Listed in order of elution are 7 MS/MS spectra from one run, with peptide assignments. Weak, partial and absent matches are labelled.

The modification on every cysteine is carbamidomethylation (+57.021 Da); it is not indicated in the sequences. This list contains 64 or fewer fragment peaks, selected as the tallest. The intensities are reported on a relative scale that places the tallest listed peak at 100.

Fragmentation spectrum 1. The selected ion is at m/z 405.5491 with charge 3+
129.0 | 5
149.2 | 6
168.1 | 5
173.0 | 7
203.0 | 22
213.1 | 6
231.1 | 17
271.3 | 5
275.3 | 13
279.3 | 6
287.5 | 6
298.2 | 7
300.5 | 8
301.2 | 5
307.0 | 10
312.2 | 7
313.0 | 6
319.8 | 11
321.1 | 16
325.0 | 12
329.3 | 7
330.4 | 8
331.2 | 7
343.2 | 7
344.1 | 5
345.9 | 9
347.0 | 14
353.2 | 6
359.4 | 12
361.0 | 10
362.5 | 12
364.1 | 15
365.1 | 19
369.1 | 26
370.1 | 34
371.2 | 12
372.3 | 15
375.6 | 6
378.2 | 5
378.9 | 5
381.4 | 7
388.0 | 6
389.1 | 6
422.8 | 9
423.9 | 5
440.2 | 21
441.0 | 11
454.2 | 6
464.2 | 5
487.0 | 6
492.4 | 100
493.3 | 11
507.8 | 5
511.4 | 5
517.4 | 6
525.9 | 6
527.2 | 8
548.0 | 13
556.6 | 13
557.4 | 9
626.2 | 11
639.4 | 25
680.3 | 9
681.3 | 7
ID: TEGKEQTPPVK picked at isotope +1
Certainty: 90%
Share of listed intensity explained: 21%
Taxon: Pseudomonas putida
Fragment assignments:
129.0 | 5 = unassigned
149.2 | 6 = unassigned
168.1 | 5 = unassigned
173.0 | 7 = unassigned
203.0 | 22 = unassigned
213.1 | 6 = b2-H2O
231.1 | 17 = b2
271.3 | 5 = y5++
275.3 | 13 = unassigned
279.3 | 6 = unassigned
287.5 | 6 = unassigned
298.2 | 7 = unassigned
300.5 | 8 = unassigned
301.2 | 5 = unassigned
307.0 | 10 = unassigned
312.2 | 7 = unassigned
313.0 | 6 = unassigned
319.8 | 11 = unassigned
321.1 | 16 = unassigned
325.0 | 12 = unassigned
329.3 | 7 = unassigned
330.4 | 8 = unassigned
331.2 | 7 = unassigned
343.2 | 7 = y3
344.1 | 5 = unassigned
345.9 | 9 = unassigned
347.0 | 14 = unassigned
353.2 | 6 = unassigned
359.4 | 12 = unassigned
361.0 | 10 = unassigned
362.5 | 12 = unassigned
364.1 | 15 = unassigned
365.1 | 19 = unassigned
369.1 | 26 = unassigned
370.1 | 34 = unassigned
371.2 | 12 = unassigned
372.3 | 15 = unassigned
375.6 | 6 = unassigned
378.2 | 5 = unassigned
378.9 | 5 = unassigned
381.4 | 7 = unassigned
388.0 | 6 = unassigned
389.1 | 6 = unassigned
422.8 | 9 = unassigned
423.9 | 5 = unassigned
440.2 | 21 = y4
441.0 | 11 = unassigned
454.2 | 6 = unassigned
464.2 | 5 = unassigned
487.0 | 6 = unassigned
492.4 | 100 = y9++
493.3 | 11 = unassigned
507.8 | 5 = unassigned
511.4 | 5 = unassigned
517.4 | 6 = unassigned
525.9 | 6 = unassigned
527.2 | 8 = unassigned
548.0 | 13 = unassigned
556.6 | 13 = unassigned
557.4 | 9 = unassigned
626.2 | 11 = unassigned
639.4 | 25 = unassigned
680.3 | 9 = unassigned
681.3 | 7 = unassigned

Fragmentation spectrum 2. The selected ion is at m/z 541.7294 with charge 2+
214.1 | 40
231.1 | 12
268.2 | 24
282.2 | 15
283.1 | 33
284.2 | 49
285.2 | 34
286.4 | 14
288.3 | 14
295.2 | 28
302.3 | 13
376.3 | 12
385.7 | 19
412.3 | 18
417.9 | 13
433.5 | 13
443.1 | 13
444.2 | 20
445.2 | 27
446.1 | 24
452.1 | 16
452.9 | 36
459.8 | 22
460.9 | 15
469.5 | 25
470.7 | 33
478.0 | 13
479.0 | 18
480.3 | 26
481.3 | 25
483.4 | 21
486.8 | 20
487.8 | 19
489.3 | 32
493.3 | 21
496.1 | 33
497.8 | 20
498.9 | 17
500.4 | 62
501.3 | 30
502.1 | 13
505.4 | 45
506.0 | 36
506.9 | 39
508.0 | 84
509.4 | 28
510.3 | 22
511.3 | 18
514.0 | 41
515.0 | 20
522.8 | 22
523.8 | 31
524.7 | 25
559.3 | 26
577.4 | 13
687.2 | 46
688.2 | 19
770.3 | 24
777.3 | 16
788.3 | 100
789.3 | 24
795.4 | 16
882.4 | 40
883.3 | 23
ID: FM(+15.99)TGADRPGD
Certainty: 99%
Share of listed intensity explained: 21%
Taxon: Pseudomonas putida
Fragment assignments:
214.1 | 40 = unassigned
231.1 | 12 = unassigned
268.2 | 24 = unassigned
282.2 | 15 = unassigned
283.1 | 33 = unassigned
284.2 | 49 = unassigned
285.2 | 34 = unassigned
286.4 | 14 = unassigned
288.3 | 14 = unassigned
295.2 | 28 = b2
302.3 | 13 = unassigned
376.3 | 12 = unassigned
385.7 | 19 = unassigned
412.3 | 18 = unassigned
417.9 | 13 = unassigned
433.5 | 13 = unassigned
443.1 | 13 = unassigned
444.2 | 20 = y4
445.2 | 27 = unassigned
446.1 | 24 = unassigned
452.1 | 16 = unassigned
452.9 | 36 = b4
459.8 | 22 = unassigned
460.9 | 15 = unassigned
469.5 | 25 = unassigned
470.7 | 33 = unassigned
478.0 | 13 = unassigned
479.0 | 18 = unassigned
480.3 | 26 = unassigned
481.3 | 25 = unassigned
483.4 | 21 = unassigned
486.8 | 20 = unassigned
487.8 | 19 = unassigned
489.3 | 32 = unassigned
493.3 | 21 = unassigned
496.1 | 33 = unassigned
497.8 | 20 = unassigned
498.9 | 17 = unassigned
500.4 | 62 = unassigned
501.3 | 30 = unassigned
502.1 | 13 = unassigned
505.4 | 45 = unassigned
506.0 | 36 = unassigned
506.9 | 39 = unassigned
508.0 | 84 = unassigned
509.4 | 28 = unassigned
510.3 | 22 = unassigned
511.3 | 18 = unassigned
514.0 | 41 = unassigned
515.0 | 20 = unassigned
522.8 | 22 = unassigned
523.8 | 31 = unassigned
524.7 | 25 = unassigned
559.3 | 26 = y5
577.4 | 13 = unassigned
687.2 | 46 = y7
688.2 | 19 = y7 iso1
770.3 | 24 = y8-H2O
777.3 | 16 = b7-H2O
788.3 | 100 = y8
789.3 | 24 = y8 iso1
795.4 | 16 = b7
882.4 | 40 = unassigned
883.3 | 23 = unassigned

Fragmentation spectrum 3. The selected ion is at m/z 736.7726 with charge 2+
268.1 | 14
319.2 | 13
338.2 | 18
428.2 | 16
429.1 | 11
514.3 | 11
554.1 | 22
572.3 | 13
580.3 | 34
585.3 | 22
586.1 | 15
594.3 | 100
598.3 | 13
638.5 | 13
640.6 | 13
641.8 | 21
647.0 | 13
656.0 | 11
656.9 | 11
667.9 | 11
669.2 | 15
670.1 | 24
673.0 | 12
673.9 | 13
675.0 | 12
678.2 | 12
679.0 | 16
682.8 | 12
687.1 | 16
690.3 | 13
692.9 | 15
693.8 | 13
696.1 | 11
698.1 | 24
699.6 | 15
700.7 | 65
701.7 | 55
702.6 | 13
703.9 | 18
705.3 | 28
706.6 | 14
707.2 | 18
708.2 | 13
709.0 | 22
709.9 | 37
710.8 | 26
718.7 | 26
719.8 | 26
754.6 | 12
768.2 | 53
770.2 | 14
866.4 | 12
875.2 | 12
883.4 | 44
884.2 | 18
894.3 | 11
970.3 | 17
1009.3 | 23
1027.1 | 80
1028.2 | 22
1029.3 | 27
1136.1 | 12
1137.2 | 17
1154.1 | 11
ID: EGVCGSDGMNM(+15.99)N(+0.98)GK
Certainty: 90%
Share of listed intensity explained: 28%
Taxon: Pseudomonas putida
Fragment assignments:
268.1 | 14 = b3-H2O
319.2 | 13 = y3
338.2 | 18 = unassigned
428.2 | 16 = b4-H2O
429.1 | 11 = unassigned
514.3 | 11 = y10++
554.1 | 22 = unassigned
572.3 | 13 = b6-H2O
580.3 | 34 = y5
585.3 | 22 = unassigned
586.1 | 15 = unassigned
594.3 | 100 = y11++
598.3 | 13 = unassigned
638.5 | 13 = unassigned
640.6 | 13 = unassigned
641.8 | 21 = unassigned
647.0 | 13 = unassigned
656.0 | 11 = unassigned
656.9 | 11 = unassigned
667.9 | 11 = unassigned
669.2 | 15 = unassigned
670.1 | 24 = unassigned
673.0 | 12 = unassigned
673.9 | 13 = unassigned
675.0 | 12 = unassigned
678.2 | 12 = unassigned
679.0 | 16 = unassigned
682.8 | 12 = unassigned
687.1 | 16 = unassigned
690.3 | 13 = unassigned
692.9 | 15 = unassigned
693.8 | 13 = unassigned
696.1 | 11 = unassigned
698.1 | 24 = unassigned
699.6 | 15 = unassigned
700.7 | 65 = unassigned
701.7 | 55 = unassigned
702.6 | 13 = unassigned
703.9 | 18 = unassigned
705.3 | 28 = b7
706.6 | 14 = unassigned
707.2 | 18 = unassigned
708.2 | 13 = unassigned
709.0 | 22 = unassigned
709.9 | 37 = unassigned
710.8 | 26 = unassigned
718.7 | 26 = unassigned
719.8 | 26 = unassigned
754.6 | 12 = unassigned
768.2 | 53 = y7
770.2 | 14 = unassigned
866.4 | 12 = y8-NH3
875.2 | 12 = b9-H2O
883.4 | 44 = y8
884.2 | 18 = y8 iso1
894.3 | 11 = unassigned
970.3 | 17 = y9
1009.3 | 23 = unassigned
1027.1 | 80 = unassigned
1028.2 | 22 = unassigned
1029.3 | 27 = unassigned
1136.1 | 12 = unassigned
1137.2 | 17 = unassigned
1154.1 | 11 = unassigned

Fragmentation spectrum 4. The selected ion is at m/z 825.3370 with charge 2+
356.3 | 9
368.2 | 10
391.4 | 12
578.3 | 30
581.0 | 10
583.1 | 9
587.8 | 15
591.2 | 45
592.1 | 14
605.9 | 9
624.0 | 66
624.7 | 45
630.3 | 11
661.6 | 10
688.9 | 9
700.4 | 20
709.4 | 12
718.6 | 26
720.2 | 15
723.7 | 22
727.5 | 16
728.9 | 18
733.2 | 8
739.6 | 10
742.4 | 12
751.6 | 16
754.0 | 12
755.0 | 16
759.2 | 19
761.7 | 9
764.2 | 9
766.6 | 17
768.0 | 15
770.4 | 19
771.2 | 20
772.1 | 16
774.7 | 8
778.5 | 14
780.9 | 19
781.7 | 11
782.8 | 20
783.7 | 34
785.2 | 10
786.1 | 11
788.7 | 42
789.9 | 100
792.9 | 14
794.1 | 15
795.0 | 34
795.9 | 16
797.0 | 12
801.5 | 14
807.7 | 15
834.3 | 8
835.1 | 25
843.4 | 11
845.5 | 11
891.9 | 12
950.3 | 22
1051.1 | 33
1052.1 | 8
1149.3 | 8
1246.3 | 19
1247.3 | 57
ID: GESEPVTDN(+0.98)ETEEGR
Certainty: 95%
Share of listed intensity explained: 25%
Taxon: Pseudomonas putida
Fragment assignments:
356.3 | 9 = unassigned
368.2 | 10 = unassigned
391.4 | 12 = unassigned
578.3 | 30 = unassigned
581.0 | 10 = b6-H2O
583.1 | 9 = unassigned
587.8 | 15 = unassigned
591.2 | 45 = y5
592.1 | 14 = y5 iso1
605.9 | 9 = unassigned
624.0 | 66 = y11++
624.7 | 45 = unassigned
630.3 | 11 = unassigned
661.6 | 10 = unassigned
688.9 | 9 = y12++
700.4 | 20 = unassigned
709.4 | 12 = unassigned
718.6 | 26 = unassigned
720.2 | 15 = y6
723.7 | 22 = unassigned
727.5 | 16 = unassigned
728.9 | 18 = unassigned
733.2 | 8 = unassigned
739.6 | 10 = unassigned
742.4 | 12 = unassigned
751.6 | 16 = unassigned
754.0 | 12 = unassigned
755.0 | 16 = unassigned
759.2 | 19 = unassigned
761.7 | 9 = unassigned
764.2 | 9 = unassigned
766.6 | 17 = unassigned
768.0 | 15 = unassigned
770.4 | 19 = unassigned
771.2 | 20 = unassigned
772.1 | 16 = unassigned
774.7 | 8 = unassigned
778.5 | 14 = unassigned
780.9 | 19 = unassigned
781.7 | 11 = unassigned
782.8 | 20 = unassigned
783.7 | 34 = unassigned
785.2 | 10 = unassigned
786.1 | 11 = unassigned
788.7 | 42 = unassigned
789.9 | 100 = unassigned
792.9 | 14 = unassigned
794.1 | 15 = unassigned
795.0 | 34 = unassigned
795.9 | 16 = unassigned
797.0 | 12 = unassigned
801.5 | 14 = unassigned
807.7 | 15 = unassigned
834.3 | 8 = unassigned
835.1 | 25 = y7
843.4 | 11 = unassigned
845.5 | 11 = unassigned
891.9 | 12 = unassigned
950.3 | 22 = y8
1051.1 | 33 = y9
1052.1 | 8 = y9 iso1
1149.3 | 8 = unassigned
1246.3 | 19 = unassigned
1247.3 | 57 = y11

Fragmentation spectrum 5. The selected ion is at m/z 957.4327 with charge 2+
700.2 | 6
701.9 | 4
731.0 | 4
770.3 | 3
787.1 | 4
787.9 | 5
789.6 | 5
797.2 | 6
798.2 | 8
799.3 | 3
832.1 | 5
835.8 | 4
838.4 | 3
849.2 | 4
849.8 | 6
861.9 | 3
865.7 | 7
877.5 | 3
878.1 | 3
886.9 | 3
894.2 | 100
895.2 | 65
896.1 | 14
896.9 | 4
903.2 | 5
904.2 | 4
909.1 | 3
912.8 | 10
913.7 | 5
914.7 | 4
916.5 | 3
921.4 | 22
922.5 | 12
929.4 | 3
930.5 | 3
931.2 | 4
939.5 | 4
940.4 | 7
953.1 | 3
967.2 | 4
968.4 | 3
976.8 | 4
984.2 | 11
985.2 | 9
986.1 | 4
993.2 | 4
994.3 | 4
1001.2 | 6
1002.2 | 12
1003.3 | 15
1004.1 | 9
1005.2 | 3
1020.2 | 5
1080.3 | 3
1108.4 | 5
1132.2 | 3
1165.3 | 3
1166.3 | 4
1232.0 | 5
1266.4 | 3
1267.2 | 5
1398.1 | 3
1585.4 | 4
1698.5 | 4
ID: SETTN(+0.98)NTGDVPPPAQEQK
Certainty: 50%
Runners-up: SETTNN(+0.98)TGDVPPPAQEQK - 40%
Localization is not certain.
Taxon: Pseudomonas putida
Fragment assignments, assuming the first:
700.2 | 6 = y6
701.9 | 4 = unassigned
731.0 | 4 = unassigned
770.3 | 3 = unassigned
787.1 | 4 = unassigned
787.9 | 5 = unassigned
789.6 | 5 = unassigned
797.2 | 6 = y7
798.2 | 8 = unassigned
799.3 | 3 = unassigned
832.1 | 5 = unassigned
835.8 | 4 = unassigned
838.4 | 3 = unassigned
849.2 | 4 = y16++
849.8 | 6 = unassigned
861.9 | 3 = unassigned
865.7 | 7 = unassigned
877.5 | 3 = unassigned
878.1 | 3 = unassigned
886.9 | 3 = unassigned
894.2 | 100 = y8
895.2 | 65 = y8 iso1
896.1 | 14 = unassigned
896.9 | 4 = unassigned
903.2 | 5 = b9-H2O
904.2 | 4 = unassigned
909.1 | 3 = unassigned
912.8 | 10 = unassigned
913.7 | 5 = unassigned
914.7 | 4 = unassigned
916.5 | 3 = unassigned
921.4 | 22 = unassigned
922.5 | 12 = unassigned
929.4 | 3 = unassigned
930.5 | 3 = unassigned
931.2 | 4 = unassigned
939.5 | 4 = unassigned
940.4 | 7 = unassigned
953.1 | 3 = unassigned
967.2 | 4 = unassigned
968.4 | 3 = unassigned
976.8 | 4 = unassigned
984.2 | 11 = unassigned
985.2 | 9 = unassigned
986.1 | 4 = unassigned
993.2 | 4 = unassigned
994.3 | 4 = unassigned
1001.2 | 6 = unassigned
1002.2 | 12 = b10-H2O
1003.3 | 15 = b10-NH3
1004.1 | 9 = unassigned
1005.2 | 3 = unassigned
1020.2 | 5 = b10
1080.3 | 3 = unassigned
1108.4 | 5 = y10
1132.2 | 3 = unassigned
1165.3 | 3 = unassigned
1166.3 | 4 = unassigned
1232.0 | 5 = unassigned
1266.4 | 3 = unassigned
1267.2 | 5 = unassigned
1398.1 | 3 = unassigned
1585.4 | 4 = unassigned
1698.5 | 4 = unassigned

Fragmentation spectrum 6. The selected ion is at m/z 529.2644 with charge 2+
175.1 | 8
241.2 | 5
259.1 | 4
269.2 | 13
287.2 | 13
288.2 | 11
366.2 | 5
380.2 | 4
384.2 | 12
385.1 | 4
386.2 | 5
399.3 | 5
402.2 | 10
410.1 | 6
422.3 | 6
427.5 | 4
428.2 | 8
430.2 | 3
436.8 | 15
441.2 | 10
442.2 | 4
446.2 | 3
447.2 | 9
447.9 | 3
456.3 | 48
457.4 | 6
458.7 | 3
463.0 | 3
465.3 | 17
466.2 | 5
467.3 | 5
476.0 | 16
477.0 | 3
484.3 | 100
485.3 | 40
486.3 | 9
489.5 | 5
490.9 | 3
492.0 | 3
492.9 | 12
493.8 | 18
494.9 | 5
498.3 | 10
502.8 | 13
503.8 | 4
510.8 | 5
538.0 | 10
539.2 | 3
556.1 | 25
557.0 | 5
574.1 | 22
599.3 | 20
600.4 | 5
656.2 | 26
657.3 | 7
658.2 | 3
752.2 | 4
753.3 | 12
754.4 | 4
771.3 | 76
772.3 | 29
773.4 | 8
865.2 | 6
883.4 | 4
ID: AGGTN(+0.98)GDPVLR
Certainty: 99%
Share of listed intensity explained: 71%
Taxon: Pseudomonas putida
Fragment assignments:
175.1 | 8 = y1
241.2 | 5 = unassigned
259.1 | 4 = a4
269.2 | 13 = b4-H2O
287.2 | 13 = b4
288.2 | 11 = unassigned
366.2 | 5 = unassigned
380.2 | 4 = unassigned
384.2 | 12 = b5-H2O
385.1 | 4 = unassigned
386.2 | 5 = unassigned
399.3 | 5 = unassigned
402.2 | 10 = b5
410.1 | 6 = unassigned
422.3 | 6 = unassigned
427.5 | 4 = unassigned
428.2 | 8 = unassigned
430.2 | 3 = unassigned
436.8 | 15 = y8++
441.2 | 10 = b6-H2O
442.2 | 4 = unassigned
446.2 | 3 = unassigned
447.2 | 9 = unassigned
447.9 | 3 = unassigned
456.3 | 48 = y9-H2O++
457.4 | 6 = unassigned
458.7 | 3 = unassigned
463.0 | 3 = unassigned
465.3 | 17 = y9++
466.2 | 5 = unassigned
467.3 | 5 = y4-NH3
476.0 | 16 = unassigned
477.0 | 3 = unassigned
484.3 | 100 = y4
485.3 | 40 = y4 iso1
486.3 | 9 = unassigned
489.5 | 5 = unassigned
490.9 | 3 = unassigned
492.0 | 3 = unassigned
492.9 | 12 = unassigned
493.8 | 18 = y10++
494.9 | 5 = unassigned
498.3 | 10 = unassigned
502.8 | 13 = unassigned
503.8 | 4 = unassigned
510.8 | 5 = unassigned
538.0 | 10 = unassigned
539.2 | 3 = unassigned
556.1 | 25 = b7-H2O
557.0 | 5 = unassigned
574.1 | 22 = b7
599.3 | 20 = y5
600.4 | 5 = y5 iso1
656.2 | 26 = y6
657.3 | 7 = y6 iso1
658.2 | 3 = unassigned
752.2 | 4 = b9-H2O
753.3 | 12 = b9-NH3 or y7-H2O
754.4 | 4 = unassigned
771.3 | 76 = y7
772.3 | 29 = y7 iso1
773.4 | 8 = unassigned
865.2 | 6 = b10-H2O
883.4 | 4 = b10

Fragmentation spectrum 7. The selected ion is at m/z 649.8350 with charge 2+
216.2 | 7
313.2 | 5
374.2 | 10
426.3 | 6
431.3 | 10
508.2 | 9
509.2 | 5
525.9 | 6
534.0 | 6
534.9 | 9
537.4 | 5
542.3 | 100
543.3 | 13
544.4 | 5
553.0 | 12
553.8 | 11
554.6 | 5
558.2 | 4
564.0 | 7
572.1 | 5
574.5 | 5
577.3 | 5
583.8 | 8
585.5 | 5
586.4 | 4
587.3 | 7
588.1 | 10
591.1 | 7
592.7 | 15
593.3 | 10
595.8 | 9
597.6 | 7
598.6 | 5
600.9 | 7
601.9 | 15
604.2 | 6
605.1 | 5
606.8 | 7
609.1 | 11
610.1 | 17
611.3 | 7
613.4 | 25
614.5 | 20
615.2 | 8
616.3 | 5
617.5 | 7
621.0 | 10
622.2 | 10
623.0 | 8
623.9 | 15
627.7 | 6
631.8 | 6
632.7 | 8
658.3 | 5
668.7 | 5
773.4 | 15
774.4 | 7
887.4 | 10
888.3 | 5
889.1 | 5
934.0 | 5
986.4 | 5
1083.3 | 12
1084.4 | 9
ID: NTPVNN(+0.98)GGIGQVK
Certainty: 99%
Share of listed intensity explained: 32%
Taxon: Pseudomonas putida
Fragment assignments:
216.2 | 7 = b2
313.2 | 5 = b3
374.2 | 10 = y3
426.3 | 6 = unassigned
431.3 | 10 = y4
508.2 | 9 = b5-H2O
509.2 | 5 = unassigned
525.9 | 6 = unassigned
534.0 | 6 = unassigned
534.9 | 9 = unassigned
537.4 | 5 = unassigned
542.3 | 100 = y11++
543.3 | 13 = unassigned
544.4 | 5 = unassigned
553.0 | 12 = unassigned
553.8 | 11 = unassigned
554.6 | 5 = unassigned
558.2 | 4 = unassigned
564.0 | 7 = unassigned
572.1 | 5 = unassigned
574.5 | 5 = unassigned
577.3 | 5 = unassigned
583.8 | 8 = unassigned
585.5 | 5 = unassigned
586.4 | 4 = unassigned
587.3 | 7 = unassigned
588.1 | 10 = unassigned
591.1 | 7 = unassigned
592.7 | 15 = y12++
593.3 | 10 = unassigned
595.8 | 9 = unassigned
597.6 | 7 = unassigned
598.6 | 5 = unassigned
600.9 | 7 = unassigned
601.9 | 15 = unassigned
604.2 | 6 = unassigned
605.1 | 5 = unassigned
606.8 | 7 = unassigned
609.1 | 11 = unassigned
610.1 | 17 = unassigned
611.3 | 7 = unassigned
613.4 | 25 = unassigned
614.5 | 20 = unassigned
615.2 | 8 = unassigned
616.3 | 5 = unassigned
617.5 | 7 = unassigned
621.0 | 10 = unassigned
622.2 | 10 = unassigned
623.0 | 8 = unassigned
623.9 | 15 = unassigned
627.7 | 6 = unassigned
631.8 | 6 = unassigned
632.7 | 8 = unassigned
658.3 | 5 = y7
668.7 | 5 = unassigned
773.4 | 15 = y8
774.4 | 7 = y8 iso1
887.4 | 10 = y9
888.3 | 5 = y9 iso1
889.1 | 5 = unassigned
934.0 | 5 = unassigned
986.4 | 5 = y10
1083.3 | 12 = unassigned
1084.4 | 9 = unassigned

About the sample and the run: Derived from Pseudomonas putida KT2440. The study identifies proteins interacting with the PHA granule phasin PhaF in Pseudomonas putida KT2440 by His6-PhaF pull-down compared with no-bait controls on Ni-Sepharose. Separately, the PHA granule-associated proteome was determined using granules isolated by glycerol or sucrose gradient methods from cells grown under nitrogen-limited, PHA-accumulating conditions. Pull-down eluates or isolated PHA granules run briefly on SDS-PAGE, two gel slices trypsin-digested; nanoLC on Acclaim PepMap C18 (110 min gradient), LTQ-Orbitrap Velos positive mode, top-15 CID. Sample conditions: strain: KT2440; material: PHA granules; medium: M63 nitrogen-limited minimal medium with 15 mM sodium octanoate; time: 24 hours; extract: glycerol gradient granule isolation. The peptides result from digestion with trypsin. Setup: LTQ Orbitrap Velos, CID. MS2 resolution: low (0.5 m/z tolerance).